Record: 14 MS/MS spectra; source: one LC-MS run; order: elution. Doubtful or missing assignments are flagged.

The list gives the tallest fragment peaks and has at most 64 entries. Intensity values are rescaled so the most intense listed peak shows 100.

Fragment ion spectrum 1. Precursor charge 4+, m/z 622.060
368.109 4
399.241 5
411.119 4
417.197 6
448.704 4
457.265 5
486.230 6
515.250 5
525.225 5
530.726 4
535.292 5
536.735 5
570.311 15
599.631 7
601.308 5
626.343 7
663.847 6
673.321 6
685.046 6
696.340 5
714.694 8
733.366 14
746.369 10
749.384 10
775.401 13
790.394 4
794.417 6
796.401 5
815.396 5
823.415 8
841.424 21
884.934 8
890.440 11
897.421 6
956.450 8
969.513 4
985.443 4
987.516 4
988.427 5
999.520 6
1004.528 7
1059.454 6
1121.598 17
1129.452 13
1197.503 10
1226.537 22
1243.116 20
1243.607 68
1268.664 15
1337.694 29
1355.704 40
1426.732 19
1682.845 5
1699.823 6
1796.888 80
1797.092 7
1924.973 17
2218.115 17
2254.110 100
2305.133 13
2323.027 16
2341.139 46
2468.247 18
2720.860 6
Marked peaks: [(570.311, "y11²⁺"), (1268.664, "y12"), (1355.704, "y13"), (1426.732, "y14"), (749.384, "y15²⁺"), (1699.823, "y17"), (1796.888, "y18"), (599.631, "y18³⁺"), (1924.973, "y19"), (2254.110, "y24"), (2341.139, "y25"), (988.427, "b12"), (1059.454, "b13"), (1121.598, "y11-H2O"), (1337.694, "y13-H2O"), (890.440, "y18-NH3²⁺")]
Match: GSSGGSGAKPSDAASEAARPAT[Dehydrated]STLNR
Confidence: 15%
Next best: GSSGGSGAKPSDAASEAARPATST[Dehydrated]LNR (15%); GSSGGSGAKPSDAASEAARPATS[Dehydrated]TLNR (10%)
Localization is not certain.

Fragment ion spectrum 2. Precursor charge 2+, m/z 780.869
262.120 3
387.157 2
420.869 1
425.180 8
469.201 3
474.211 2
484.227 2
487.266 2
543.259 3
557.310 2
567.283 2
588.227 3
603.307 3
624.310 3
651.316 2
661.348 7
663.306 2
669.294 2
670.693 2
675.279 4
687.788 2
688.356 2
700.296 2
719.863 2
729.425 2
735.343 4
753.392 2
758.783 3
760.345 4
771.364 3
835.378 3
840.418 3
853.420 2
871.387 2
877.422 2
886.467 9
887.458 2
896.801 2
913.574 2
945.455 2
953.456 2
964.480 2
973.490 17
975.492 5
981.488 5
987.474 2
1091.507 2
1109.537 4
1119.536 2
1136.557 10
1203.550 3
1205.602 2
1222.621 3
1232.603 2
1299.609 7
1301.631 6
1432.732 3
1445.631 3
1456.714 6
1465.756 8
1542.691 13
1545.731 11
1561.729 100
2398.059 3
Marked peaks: [(661.348, "y6"), (886.467, "y8"), (973.490, "y9"), (1136.557, "y10"), (1299.609, "y11"), (262.120, "b2"), (425.180, "b3"), (675.279, "b5"), (1119.536, "y10-NH3")]
Match: NFYYSPQSSPDKK
Confidence: 85%
Next best: n/a
PTMs: none
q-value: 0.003
Protein match: Apolipoprotein B-100 (APOB, P04114)
Protein's organism: Homo sapiens
Residues the ladder does not order: N1-F2, P6-Q7, S8-K13

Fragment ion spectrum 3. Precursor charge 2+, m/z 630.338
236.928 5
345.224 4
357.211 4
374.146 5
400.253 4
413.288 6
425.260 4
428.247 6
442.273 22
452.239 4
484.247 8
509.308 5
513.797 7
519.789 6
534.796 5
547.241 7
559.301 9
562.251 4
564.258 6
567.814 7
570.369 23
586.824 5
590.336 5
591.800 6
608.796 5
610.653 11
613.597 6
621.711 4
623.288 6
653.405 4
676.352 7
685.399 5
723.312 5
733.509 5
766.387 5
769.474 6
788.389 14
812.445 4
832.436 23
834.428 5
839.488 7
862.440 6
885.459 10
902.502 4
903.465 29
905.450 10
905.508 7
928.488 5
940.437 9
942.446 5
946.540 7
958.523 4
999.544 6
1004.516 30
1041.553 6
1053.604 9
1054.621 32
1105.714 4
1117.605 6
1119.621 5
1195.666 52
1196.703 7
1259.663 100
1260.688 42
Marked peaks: [(345.224, "y3"), (442.273, "y4"), (570.369, "y5"), (685.399, "y6"), (832.436, "y7"), (903.465, "y8"), (452.239, "y8²⁺"), (1004.516, "y9"), (1117.605, "y10"), (559.301, "y10²⁺"), (357.211, "b4"), (428.247, "b5"), (885.459, "y8-H2O"), (1053.604, "y10-CH4SO"), (400.253, "a5")]
Match: AALTAM[Oxidation]DKPLGR
Confidence: 99%
Next best: n/a
PTMs: oxidation on M6
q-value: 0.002
Protein match: Thymidine phosphorylase (TYMP, P19971)
Protein's organism: Homo sapiens
Residues the ladder does not order: L10-R12

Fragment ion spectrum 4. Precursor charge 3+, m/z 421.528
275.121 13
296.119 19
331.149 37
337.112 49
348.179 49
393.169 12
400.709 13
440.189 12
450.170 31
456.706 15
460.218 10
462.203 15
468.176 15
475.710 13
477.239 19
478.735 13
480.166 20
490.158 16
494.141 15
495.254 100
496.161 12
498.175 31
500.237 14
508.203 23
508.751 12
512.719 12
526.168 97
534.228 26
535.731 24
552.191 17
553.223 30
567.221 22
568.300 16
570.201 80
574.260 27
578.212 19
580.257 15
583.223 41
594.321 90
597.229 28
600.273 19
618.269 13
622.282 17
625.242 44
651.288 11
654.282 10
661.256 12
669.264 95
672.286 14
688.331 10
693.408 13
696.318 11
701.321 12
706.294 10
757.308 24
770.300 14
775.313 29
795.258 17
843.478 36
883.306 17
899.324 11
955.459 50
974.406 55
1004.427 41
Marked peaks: nothing assigned
Match: unknown

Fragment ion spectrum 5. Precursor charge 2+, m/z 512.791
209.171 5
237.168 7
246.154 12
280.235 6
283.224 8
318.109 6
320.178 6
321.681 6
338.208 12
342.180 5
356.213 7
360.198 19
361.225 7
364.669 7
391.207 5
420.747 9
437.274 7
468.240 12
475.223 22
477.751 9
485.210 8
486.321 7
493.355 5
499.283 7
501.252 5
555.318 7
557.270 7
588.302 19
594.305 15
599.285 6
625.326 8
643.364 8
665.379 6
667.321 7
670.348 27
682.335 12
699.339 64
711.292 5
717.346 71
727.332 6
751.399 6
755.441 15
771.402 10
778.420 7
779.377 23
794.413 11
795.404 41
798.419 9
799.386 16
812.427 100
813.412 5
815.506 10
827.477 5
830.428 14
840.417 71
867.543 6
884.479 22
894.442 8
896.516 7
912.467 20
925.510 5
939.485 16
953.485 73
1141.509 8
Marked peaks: nothing assigned
Match: no reliable match

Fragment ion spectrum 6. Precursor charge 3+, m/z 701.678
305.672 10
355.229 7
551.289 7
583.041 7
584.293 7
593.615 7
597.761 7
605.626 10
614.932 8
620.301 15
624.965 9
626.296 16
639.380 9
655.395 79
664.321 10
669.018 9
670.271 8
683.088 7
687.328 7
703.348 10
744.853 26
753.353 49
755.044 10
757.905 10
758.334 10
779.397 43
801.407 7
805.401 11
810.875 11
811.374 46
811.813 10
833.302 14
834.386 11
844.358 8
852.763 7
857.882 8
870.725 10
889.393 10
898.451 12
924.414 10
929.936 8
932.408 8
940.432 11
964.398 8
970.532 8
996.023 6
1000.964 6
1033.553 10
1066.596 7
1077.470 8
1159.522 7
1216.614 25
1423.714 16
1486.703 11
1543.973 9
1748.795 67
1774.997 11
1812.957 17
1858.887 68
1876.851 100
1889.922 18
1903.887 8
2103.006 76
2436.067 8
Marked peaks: [(655.395, "y6"), (551.289, "y10²⁺"), (1216.614, "y11"), (753.353, "y13²⁺"), (810.875, "y14²⁺"), (1748.795, "y15"), (1876.851, "y16"), (355.229, "b3"), (744.853, "y13-NH3²⁺"), (1858.887, "y16-H2O"), (929.936, "y16-H2O²⁺"), (2103.006, "precursor")]
Match: ILQQDW[Oxidation]SDLM[Oxidation]ADPAGVRR
Confidence: 40%
Next best: n/a

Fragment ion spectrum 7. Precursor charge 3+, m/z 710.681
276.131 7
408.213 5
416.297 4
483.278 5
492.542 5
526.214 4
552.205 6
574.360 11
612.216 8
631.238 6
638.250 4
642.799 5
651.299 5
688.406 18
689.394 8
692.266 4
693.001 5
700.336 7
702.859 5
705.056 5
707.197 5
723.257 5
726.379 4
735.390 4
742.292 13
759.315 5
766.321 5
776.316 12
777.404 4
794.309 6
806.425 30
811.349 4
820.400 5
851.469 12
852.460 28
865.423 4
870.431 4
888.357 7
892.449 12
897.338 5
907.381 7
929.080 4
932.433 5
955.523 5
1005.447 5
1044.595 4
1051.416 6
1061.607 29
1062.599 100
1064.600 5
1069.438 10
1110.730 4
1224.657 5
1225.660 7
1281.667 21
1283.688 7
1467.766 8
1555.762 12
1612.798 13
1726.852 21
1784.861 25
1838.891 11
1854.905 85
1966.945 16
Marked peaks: [(416.297, "y3"), (574.360, "y5"), (688.406, "y6"), (851.469, "y7"), (1061.607, "y9"), (1224.657, "y10"), (1467.766, "y12"), (806.425, "y14²⁺"), (1726.852, "y15"), (892.449, "y16²⁺"), (1854.905, "y17"), (276.131, "b2"), (1069.438, "b10"), (1044.595, "y9-NH3"), (888.357, "b9-H2O"), (1051.416, "b10-H2O"), (1225.660, "y10+i")]
Match: FQAGN[Deamidated]GSWGYPIYNGTLKR
Confidence: 85%
Next best: FQAGNGSWGYPIYN[Deamidated]GTLKR (10%)
Localization is not certain.
PTMs: deamidation on N5
Protein match: Plakophilin-1 (PKP1, Q13835)
Protein's organism: Homo sapiens
Residues the ladder does not order: F1-Q2, G6-S7, W8-G9, P11-I12, G15-T16, L17-R19

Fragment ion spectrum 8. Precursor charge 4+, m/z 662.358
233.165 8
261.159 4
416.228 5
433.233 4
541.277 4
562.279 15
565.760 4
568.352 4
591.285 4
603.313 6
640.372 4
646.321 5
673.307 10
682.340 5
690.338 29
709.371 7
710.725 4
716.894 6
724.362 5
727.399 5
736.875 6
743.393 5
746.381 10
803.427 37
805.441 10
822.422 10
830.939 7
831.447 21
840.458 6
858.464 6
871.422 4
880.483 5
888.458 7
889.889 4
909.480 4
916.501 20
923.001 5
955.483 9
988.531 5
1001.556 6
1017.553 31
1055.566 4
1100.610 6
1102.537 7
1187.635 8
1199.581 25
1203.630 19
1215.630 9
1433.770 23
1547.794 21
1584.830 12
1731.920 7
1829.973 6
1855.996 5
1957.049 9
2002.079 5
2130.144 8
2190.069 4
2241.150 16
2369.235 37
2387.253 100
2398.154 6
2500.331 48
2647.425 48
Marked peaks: [(1001.556, "y9"), (1187.635, "y10"), (261.159, "b2"), (646.321, "b5"), (888.458, "b7"), (1100.610, "b9"), (858.464, "b14²⁺"), (1055.566, "y18-H2O²⁺"), (871.422, "b7-NH3"), (233.165, "a2")]
Match: FLEQQNKVLETKWALLQEQGSR via the M+1 peak
Confidence: 55%
Next best: n/a

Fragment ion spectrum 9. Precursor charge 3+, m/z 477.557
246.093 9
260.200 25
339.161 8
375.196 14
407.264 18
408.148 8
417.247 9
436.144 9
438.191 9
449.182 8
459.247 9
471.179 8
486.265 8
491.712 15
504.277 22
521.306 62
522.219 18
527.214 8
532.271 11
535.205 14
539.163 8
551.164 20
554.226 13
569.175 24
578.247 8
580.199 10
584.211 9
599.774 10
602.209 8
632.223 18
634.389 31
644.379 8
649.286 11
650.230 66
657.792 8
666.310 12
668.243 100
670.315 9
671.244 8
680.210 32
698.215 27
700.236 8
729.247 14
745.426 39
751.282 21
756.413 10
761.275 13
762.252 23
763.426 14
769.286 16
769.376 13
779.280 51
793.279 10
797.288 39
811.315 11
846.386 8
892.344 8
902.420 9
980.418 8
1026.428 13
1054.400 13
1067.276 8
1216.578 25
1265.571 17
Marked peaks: [(260.200, "y2"), (407.264, "y3"), (521.306, "y4"), (634.389, "y5"), (763.426, "y6"), (902.420, "y7"), (1216.578, "y10"), (666.310, "y11²⁺"), (668.243, "b6"), (797.288, "b7"), (504.277, "y4-NH3"), (745.426, "y6-H2O"), (657.792, "y11-NH3²⁺"), (650.230, "b6-H2O"), (779.280, "b7-H2O")]
Match: VDSLNDEINFLK with an aluminium ion in place of three protons (+23.958 Da); the site is not settled
Confidence: 90%
Next best: n/a
Protein match: Keratin, type II cytoskeletal 4 (KRT4, P19013)
Protein's organism: Homo sapiens

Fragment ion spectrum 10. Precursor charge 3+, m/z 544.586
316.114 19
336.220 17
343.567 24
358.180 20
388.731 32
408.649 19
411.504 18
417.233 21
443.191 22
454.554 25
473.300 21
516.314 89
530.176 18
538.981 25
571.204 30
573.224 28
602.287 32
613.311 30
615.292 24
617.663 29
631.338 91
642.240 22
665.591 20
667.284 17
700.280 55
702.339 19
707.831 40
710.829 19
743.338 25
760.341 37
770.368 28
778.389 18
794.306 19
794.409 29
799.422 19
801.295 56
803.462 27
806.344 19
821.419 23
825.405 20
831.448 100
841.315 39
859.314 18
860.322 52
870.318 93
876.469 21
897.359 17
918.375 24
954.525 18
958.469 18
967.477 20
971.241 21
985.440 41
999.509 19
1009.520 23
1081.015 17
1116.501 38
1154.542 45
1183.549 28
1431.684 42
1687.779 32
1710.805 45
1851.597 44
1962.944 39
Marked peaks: [(516.314, "y4"), (631.338, "y5"), (831.448, "y7"), (1431.684, "y13"), (801.295, "b8"), (707.831, "y13-NH3²⁺"), (870.318, "b9-H2O")]
Match: AEASAFAESIDVELR with an aluminium ion in place of three protons (+23.958 Da) (unlocalised)
Confidence: 40%
Next best: n/a

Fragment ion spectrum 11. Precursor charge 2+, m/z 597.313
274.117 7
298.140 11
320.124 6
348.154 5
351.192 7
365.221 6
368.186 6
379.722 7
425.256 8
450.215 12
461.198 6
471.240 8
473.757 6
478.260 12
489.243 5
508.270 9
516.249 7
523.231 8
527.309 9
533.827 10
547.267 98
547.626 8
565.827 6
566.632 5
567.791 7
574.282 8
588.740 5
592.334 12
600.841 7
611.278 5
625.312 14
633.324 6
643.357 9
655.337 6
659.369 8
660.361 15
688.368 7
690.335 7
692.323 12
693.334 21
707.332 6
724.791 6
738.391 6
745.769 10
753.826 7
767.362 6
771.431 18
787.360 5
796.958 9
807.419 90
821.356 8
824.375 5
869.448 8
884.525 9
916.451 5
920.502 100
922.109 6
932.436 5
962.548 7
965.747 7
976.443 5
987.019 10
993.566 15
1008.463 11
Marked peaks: [(450.215, "y4"), (547.267, "y5"), (807.419, "y7"), (920.502, "y8"), (274.117, "b2")]
Match: SWLFLPSESK
Confidence: 99%
Next best: n/a
PTMs: none
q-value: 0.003
Protein match: CD44 antigen (CD44, P16070)
Protein's organism: Homo sapiens
Residues the ladder does not order: S1-W2, F4-L5, S7-K10

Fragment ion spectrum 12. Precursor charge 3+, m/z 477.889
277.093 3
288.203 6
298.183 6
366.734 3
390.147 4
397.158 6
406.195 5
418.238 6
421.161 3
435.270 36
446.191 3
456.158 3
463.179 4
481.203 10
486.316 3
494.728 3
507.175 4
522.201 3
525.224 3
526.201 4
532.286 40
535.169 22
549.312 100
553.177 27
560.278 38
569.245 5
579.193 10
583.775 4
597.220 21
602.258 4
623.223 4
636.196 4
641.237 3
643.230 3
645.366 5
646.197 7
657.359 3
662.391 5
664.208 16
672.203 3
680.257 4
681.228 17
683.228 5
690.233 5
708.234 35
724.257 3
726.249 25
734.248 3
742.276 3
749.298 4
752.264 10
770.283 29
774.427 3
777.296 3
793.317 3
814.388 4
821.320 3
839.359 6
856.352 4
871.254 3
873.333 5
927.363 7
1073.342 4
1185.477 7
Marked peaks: [(288.203, "y2"), (435.270, "y3"), (549.312, "y4"), (662.391, "y5"), (526.201, "b5"), (641.237, "b6"), (770.283, "b7"), (418.238, "y3-NH3"), (532.286, "y4-NH3"), (645.366, "y5-NH3"), (774.427, "y6-NH3"), (623.223, "b6-H2O"), (752.264, "b7-H2O"), (742.276, "a7")]
Match: ADTLTDEINFLR with an aluminium ion in place of three protons (+23.958 Da); the site is not settled
Confidence: 90%
Next best: n/a

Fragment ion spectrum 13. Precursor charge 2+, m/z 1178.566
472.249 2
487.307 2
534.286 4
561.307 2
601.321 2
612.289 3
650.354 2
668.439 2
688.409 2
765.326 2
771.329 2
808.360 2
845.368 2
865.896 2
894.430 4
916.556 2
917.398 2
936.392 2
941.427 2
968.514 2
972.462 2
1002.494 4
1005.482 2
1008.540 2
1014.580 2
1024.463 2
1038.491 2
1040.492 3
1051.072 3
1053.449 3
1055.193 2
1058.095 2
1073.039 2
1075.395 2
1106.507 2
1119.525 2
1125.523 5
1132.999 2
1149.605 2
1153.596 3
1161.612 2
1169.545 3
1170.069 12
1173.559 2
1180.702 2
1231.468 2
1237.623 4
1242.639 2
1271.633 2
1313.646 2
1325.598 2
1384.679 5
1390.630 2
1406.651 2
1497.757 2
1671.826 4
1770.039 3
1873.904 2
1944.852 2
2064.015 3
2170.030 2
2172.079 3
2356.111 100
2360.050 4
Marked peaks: [(487.307, "y4"), (650.354, "y5"), (894.430, "y7"), (1237.623, "y10"), (1384.679, "y11"), (1497.757, "y12"), (2170.030, "y18"), (972.462, "b9"), (1119.525, "b10"), (1005.482, "y8-H2O"), (1106.507, "y9-H2O"), (612.289, "b6-H2O"), (1169.545, "precursor-H2O²⁺"), (1170.069, "precursor-NH3²⁺")]
Match: SVNESLN[Deamidated]NLFITEEDYQALR
Confidence: 40%
Next best: SVNESLNN[Deamidated]LFITEEDYQALR (35%); SVN[Deamidated]ESLNNLFITEEDYQALR (10%)
Localization is not certain.
Protein match: Clathrin heavy chain 1 (CLTC, Q00610)
Protein's organism: Homo sapiens

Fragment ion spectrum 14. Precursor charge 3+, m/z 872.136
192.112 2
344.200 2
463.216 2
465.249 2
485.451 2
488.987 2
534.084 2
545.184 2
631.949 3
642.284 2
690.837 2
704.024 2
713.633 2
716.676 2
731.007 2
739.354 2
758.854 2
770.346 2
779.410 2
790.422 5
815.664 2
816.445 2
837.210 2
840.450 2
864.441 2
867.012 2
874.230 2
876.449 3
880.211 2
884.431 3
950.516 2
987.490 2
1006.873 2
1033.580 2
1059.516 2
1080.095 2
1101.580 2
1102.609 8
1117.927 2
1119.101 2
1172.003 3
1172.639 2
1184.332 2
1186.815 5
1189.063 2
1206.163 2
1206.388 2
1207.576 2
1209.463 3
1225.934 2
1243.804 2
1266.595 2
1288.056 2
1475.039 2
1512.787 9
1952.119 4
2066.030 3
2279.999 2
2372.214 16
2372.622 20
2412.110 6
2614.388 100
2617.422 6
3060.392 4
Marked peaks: [(1172.639, "y10"), (1512.787, "y13"), (876.449, "b8"), (1102.609, "b10"), (864.441, "b16²⁺"), (2614.388, "precursor")]
Match: GKDLSM[Dioxidation]IVLLPNEIDGLQKLEEK
Confidence: 35%
Next best: n/a

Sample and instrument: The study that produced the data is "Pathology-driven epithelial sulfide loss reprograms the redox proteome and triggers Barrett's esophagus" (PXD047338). Species of origin: Homo sapiens. The study examines protein persulfidation and total proteome changes in esophageal epithelium across healthy squamous, reflux-exposed (GERD) and metaplastic (Barrett's esophagus) tissue from patients. Experimental models altering hydrogen sulfide levels are also used. Sample conditions: material: esophageal biopsy. The sample was digested using trypsin. The measurements were made on timsTOF Pro 2.